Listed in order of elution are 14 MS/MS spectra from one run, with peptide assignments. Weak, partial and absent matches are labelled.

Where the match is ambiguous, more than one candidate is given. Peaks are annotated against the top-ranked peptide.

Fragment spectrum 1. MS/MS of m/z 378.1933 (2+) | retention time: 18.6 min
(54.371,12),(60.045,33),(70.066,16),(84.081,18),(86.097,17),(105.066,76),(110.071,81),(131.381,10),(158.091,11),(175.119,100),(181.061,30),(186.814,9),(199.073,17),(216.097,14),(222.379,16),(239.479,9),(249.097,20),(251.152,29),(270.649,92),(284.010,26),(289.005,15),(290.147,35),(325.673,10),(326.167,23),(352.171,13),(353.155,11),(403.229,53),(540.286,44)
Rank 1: none found

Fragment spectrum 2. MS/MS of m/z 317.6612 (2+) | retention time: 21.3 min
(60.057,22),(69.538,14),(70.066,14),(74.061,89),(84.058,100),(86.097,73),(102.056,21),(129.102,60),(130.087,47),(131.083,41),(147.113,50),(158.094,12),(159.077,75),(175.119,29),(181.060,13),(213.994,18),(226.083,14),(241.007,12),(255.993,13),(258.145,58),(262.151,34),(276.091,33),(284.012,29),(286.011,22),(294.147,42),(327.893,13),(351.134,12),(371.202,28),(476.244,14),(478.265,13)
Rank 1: unidentified

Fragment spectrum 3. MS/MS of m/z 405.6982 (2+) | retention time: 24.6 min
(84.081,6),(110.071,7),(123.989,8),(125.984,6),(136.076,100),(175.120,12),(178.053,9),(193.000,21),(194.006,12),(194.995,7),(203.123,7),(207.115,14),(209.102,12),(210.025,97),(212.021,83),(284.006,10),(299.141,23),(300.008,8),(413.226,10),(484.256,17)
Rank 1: unknown

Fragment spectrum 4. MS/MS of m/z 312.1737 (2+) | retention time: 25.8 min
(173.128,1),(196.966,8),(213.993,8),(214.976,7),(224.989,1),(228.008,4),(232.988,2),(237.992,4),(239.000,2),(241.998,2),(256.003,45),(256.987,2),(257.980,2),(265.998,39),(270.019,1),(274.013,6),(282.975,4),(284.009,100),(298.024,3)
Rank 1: no reliable match

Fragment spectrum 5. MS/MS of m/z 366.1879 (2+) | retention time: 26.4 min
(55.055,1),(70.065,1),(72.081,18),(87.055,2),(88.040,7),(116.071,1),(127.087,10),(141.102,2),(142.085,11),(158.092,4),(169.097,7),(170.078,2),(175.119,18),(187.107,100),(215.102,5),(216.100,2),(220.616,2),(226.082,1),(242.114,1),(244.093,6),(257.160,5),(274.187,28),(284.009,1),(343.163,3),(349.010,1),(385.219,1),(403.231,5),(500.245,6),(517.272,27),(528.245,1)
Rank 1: no reliable match

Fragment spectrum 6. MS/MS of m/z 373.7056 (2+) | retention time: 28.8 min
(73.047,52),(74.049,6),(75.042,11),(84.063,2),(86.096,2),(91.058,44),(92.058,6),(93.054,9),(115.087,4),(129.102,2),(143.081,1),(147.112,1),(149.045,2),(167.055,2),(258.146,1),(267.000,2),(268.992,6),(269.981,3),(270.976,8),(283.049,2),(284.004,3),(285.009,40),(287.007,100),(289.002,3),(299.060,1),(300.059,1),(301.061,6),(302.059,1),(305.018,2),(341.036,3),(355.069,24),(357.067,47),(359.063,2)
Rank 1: no peptide assigned

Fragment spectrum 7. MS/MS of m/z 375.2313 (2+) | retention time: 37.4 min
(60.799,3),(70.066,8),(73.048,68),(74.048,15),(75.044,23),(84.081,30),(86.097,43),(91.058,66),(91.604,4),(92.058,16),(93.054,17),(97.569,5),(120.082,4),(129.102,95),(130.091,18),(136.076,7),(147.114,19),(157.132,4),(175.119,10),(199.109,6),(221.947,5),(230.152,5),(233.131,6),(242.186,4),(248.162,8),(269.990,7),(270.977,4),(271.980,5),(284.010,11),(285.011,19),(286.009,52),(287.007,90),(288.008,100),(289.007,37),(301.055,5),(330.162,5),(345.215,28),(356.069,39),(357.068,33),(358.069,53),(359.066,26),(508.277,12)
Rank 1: none found

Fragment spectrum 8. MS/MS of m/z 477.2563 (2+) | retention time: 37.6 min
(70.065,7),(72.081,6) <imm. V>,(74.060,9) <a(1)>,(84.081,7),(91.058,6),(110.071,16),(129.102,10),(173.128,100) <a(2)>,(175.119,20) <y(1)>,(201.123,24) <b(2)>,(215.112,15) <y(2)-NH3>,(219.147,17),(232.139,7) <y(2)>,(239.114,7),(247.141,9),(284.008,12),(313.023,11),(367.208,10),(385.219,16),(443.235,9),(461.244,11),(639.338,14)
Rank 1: TVLSYGTGR - very low

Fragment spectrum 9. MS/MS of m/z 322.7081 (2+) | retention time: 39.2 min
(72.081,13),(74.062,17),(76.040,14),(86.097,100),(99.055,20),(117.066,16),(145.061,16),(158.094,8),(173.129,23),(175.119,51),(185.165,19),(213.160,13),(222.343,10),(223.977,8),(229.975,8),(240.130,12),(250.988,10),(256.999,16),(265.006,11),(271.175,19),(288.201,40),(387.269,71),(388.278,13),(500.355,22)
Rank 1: not identified

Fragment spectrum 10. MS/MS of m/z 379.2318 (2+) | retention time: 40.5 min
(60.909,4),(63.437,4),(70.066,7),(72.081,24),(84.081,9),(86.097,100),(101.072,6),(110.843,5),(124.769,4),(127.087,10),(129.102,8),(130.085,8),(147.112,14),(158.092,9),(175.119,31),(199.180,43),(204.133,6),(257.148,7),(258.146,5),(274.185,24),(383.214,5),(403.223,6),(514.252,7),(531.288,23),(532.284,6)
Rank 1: unidentified

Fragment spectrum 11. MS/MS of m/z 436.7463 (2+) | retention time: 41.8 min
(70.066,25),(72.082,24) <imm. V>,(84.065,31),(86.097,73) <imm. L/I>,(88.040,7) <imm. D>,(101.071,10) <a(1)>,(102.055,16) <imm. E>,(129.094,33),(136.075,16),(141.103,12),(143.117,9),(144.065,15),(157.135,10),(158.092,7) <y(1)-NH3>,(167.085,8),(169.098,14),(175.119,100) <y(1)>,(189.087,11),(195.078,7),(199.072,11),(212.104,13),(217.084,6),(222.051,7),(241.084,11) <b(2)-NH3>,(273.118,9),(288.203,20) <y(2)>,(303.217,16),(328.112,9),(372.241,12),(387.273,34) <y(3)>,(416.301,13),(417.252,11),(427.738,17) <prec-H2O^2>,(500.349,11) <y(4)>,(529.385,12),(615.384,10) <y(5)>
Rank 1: QEDIVLR - high

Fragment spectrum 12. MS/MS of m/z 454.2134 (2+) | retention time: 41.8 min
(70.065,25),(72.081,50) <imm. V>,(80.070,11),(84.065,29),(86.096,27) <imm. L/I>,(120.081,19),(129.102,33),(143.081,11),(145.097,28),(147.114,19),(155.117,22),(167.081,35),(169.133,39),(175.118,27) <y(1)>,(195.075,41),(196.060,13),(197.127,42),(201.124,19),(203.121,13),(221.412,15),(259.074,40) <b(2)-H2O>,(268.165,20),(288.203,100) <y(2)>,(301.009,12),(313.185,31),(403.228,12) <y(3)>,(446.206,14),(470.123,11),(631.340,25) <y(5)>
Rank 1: EM[Oxidation]VEDLR - moderate

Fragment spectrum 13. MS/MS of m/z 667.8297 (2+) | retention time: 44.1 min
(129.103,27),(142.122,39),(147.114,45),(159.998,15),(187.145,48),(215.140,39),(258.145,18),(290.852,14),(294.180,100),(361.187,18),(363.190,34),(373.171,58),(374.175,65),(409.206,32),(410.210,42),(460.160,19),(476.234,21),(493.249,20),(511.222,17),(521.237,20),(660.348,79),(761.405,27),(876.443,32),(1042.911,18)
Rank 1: not identified

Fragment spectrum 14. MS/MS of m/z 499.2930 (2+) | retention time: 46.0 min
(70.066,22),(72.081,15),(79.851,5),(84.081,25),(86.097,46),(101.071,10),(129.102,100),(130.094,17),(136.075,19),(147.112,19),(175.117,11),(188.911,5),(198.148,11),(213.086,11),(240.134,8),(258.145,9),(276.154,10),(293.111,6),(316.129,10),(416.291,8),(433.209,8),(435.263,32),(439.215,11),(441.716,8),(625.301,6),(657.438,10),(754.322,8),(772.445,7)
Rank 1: not identified

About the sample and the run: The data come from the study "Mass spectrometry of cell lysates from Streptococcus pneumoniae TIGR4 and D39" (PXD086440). Species in the dataset: Streptococcus pneumoniae TIGR4 and Streptococcus pneumoniae D39. Cell lysates of Streptococcus pneumoniae strains TIGR4, a TIGR4 prp deletion mutant and D39 were fractionated by size-exclusion chromatography to identify an unknown protease. Protein bands from SDS-PAGE of the collected fractions were excised and identified by LC-MS/MS. Protein digestion was performed with trypsin. Instrument = Q Exactive HF.